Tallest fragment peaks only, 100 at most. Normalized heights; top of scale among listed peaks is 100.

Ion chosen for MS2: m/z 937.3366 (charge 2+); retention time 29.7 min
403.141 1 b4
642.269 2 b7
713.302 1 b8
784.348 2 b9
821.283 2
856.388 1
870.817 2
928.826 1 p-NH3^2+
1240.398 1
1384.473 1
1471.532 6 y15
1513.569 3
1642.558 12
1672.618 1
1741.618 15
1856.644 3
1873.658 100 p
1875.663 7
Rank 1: SDEAPAAAAAGESAMEEVD with an iron(III) ion in place of three protons (+52.911 Da) (unlocalised) - possible, 40% / other - possible, 60%
Neutral mass: 1872.659 Da

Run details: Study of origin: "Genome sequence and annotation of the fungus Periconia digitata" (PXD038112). The analysed material came from Periconia digitata. Sample conditions: strain: Y3 (CNCM I-4278); material: mycelium. Protein cleavage by trypsin. MS instrument: timsTOF Pro.